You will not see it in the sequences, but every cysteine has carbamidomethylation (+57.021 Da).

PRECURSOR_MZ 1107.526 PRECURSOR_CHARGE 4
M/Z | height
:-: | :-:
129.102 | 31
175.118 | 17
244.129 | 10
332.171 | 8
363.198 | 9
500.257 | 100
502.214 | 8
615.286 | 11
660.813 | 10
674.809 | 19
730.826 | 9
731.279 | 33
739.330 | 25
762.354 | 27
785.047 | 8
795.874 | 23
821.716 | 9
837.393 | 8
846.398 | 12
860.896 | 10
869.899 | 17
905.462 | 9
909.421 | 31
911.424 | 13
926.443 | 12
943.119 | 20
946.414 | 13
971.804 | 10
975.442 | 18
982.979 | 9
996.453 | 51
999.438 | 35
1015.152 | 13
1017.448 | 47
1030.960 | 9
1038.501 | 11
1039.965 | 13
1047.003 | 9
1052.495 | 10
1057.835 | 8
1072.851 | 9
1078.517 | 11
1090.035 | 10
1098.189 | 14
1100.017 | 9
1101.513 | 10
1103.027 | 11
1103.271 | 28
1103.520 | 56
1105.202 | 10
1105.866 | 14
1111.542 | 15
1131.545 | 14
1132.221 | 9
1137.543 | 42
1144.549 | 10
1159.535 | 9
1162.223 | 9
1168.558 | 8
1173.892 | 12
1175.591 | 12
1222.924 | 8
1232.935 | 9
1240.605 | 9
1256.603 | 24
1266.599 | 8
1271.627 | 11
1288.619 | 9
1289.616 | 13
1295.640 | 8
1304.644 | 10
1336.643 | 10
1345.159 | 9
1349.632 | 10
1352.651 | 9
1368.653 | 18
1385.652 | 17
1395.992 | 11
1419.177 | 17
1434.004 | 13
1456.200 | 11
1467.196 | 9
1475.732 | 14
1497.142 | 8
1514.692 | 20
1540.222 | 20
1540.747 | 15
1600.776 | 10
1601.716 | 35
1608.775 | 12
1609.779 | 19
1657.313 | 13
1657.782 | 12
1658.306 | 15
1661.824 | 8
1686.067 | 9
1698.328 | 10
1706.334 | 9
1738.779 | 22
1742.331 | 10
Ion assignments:
500.26  y4
1103.52  parent-NH3^4 13C
996.45  y8
1017.45  b9
1137.54  y28^3
1601.72  y13
999.44  b9-H2O
731.28  b6
909.42  y7
1103.27  parent-NH3^4
762.35  y6
739.33  b13^2
1256.60  y10
795.87  b14^2
1738.78  y14
1514.69  y12
1540.22  y25^2
674.81  b12^2
1368.65  y22^2
975.44  b17^2
175.12  y1
1419.18  y23^2
869.90  y14^2
1385.65  y11
1475.73  y24^2
946.41  b8
1039.97  b18^2
1657.31  y27^2
846.40  b15^2
926.44  y15^2
1608.78  y26^2
1103.03  parent-H2O^4
1038.50  y17-NH3^2
1271.63  b32^3
615.29  y5
971.80  b25^3
244.13  b2
1105.20  y27^3
1336.64  b23-NH3^2
860.90  y14-H2O^2
1144.55  b29^3
1047.00  y17^2
1030.96  b18-H2O^2
730.83  b13-NH3^2
363.20  y3
1288.62  b22^2
1159.54  b20-NH3^2
1232.94  y31^3
1467.20  y24-NH3^2
1345.16  b23^2
982.98  y16^2
1072.85  y26^3
821.72  b21^3
502.21  b4
1057.84  b27^3
1295.64  y21-NH3^2
332.17  int PPH
837.39  b15-H2O^2
Possible identities: {"KDEENDSKAPPHELTEEEKQQILHSEEFLSFFDHSTR": 0.99}
Modifications: none; Chemical formula: C192H288N52O69; Theoretical neutral mass: 4426.0626 Da; Protein: Cytoplasmic dynein 1 intermediate chain 2 (DYNC1I2, Q13409); Species: Homo sapiens; Measured neutral mass: 4426.075 Da; Order not shown by the fragments: K1-D2, N5-D6, S7-K8, K19-Q20, F28-L29, S35-T36

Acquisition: The sample was prepared from Homo sapiens. Conditions of this sample: clinical group: histologically normal; time: fetal; material: ovary; extract: basic reversed-phase peptide fractionation; method: basic reversed-phase fractionation, LTQ Orbitrap Elite; fraction: 12. Digest: trypsin. Ion dissociation was performed by HCD.